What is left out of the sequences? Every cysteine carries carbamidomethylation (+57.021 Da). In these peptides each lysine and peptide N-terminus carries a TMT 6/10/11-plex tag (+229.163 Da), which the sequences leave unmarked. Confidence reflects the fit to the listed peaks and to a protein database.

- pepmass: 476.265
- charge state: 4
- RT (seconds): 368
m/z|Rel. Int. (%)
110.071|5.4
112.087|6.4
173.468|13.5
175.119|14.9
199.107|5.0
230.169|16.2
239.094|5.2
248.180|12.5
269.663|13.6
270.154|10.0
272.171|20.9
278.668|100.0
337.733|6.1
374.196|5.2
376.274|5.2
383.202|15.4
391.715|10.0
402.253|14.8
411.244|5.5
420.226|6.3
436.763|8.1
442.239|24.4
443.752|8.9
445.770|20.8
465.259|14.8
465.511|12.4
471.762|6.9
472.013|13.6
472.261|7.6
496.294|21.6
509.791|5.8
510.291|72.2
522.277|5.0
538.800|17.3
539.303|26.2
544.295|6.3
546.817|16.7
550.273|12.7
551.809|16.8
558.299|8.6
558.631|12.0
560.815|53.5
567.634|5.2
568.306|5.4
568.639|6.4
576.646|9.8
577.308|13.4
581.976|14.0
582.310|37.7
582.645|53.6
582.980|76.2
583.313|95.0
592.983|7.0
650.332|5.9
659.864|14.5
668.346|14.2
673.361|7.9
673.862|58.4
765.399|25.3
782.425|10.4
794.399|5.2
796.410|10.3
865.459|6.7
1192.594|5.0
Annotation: {"175.119": "y1", "272.171": "y2", "278.668": "y4^2", "782.425": "y6", "391.715": "y6^2", "442.239": "y7^2", "550.273": "y9^2", "337.733": "b2^2", "402.253": "b3^2", "445.770": "b4^2", "510.291": "b5^2", "560.815": "b6^2", "673.862": "b8^2", "544.295": "b10^3", "576.646": "b11^3", "411.244": "y3-NH3", "539.303": "y4-NH3", "270.154": "y4-NH3^2", "668.346": "y5-NH3", "765.399": "y6-NH3", "383.202": "y6-NH3^2", "865.459": "y7-H2O", "436.763": "b4-H2O^2", "551.809": "b6-H2O^2", "471.762": "parent-H2O^4", "472.013": "parent-NH3^4", "199.107": "TP internal", "112.087": "imm R-NH3", "230.169": "cleaved tag", "472.261": "parent-NH3^4 isotope"}
Assignment: SKESETPEQRPR (0.99)
Elemental formula: C74[13C]8H138N22[15N]2O27
Matched intensity: 53%
Backbone bonds with an ion: 8 of 11
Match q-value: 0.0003
Precursor neutral mass: 1901.031 Da

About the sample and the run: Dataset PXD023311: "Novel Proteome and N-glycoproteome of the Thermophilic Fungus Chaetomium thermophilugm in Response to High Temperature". The sample originates from Thermochaetoides thermophila. Experimental condition: strain: CGMCC 3.17990; material: mycelium; medium: CCM medium; time: 3 days growth; temperature: 30, 50 and 55 °C mixed in one TMT set; fraction: 11. The proteins underwent trypsin digestion. Fragment spectra were generated by HCD and measured on Q Exactive Plus.